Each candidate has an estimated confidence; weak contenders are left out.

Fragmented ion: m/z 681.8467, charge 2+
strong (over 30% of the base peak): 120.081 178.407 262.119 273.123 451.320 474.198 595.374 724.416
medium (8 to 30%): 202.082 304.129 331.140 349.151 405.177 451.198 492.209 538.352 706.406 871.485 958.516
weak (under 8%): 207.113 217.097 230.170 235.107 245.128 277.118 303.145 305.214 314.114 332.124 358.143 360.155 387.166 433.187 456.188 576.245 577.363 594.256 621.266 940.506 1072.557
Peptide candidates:
- (ac)-TFNSFEGSK(tmtpro): secure, 99%
Modifications: acetylation on the N-terminus and a TMTpro tag on K9
Theoretical neutral mass: 1361.6788 Da
Precursor mass error: +0.0 ppm
Explained intensity: 85%
Protein: E3 ubiquitin-protein ligase XIAP (XIAP, P98170)
Location: 2-10
Ion assignments:
595.37 y3
724.42 y4
120.08 F immonium
474.20 b4-H2O
262.12 int. FN
451.32 y1
273.12 b2-H2O
871.49 y5
331.14 int. FNS-H2O
538.35 y2
492.21 b4
706.41 y4-H2O
958.52 y6
405.18 b3
349.15 int. FNS
202.08 int. NS
207.11 int. SF-CO
305.21 tag ion
387.17 b3-H2O
277.12 int. FE
217.10 int. SF-H2O
577.36 y3-H2O
940.51 y6-H2O
235.11 int. SF
621.27 b5-H2O
1072.56 y7

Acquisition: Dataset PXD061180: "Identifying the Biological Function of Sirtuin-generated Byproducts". The biological source of the sample is Homo sapiens. The sample: strain: HCT116; material: cell lysate; extract: soluble fraction after 48-58 °C heat gradient; multiplexed treatments: water control, O-acetyl-ADP-ribose, ADP-ribose, nicotinamide, NAD, AMP (1 mM each). The protease used was trypsin. Fragmentation was carried out by HCD, with Orbitrap Fusion Lumos as the instrument.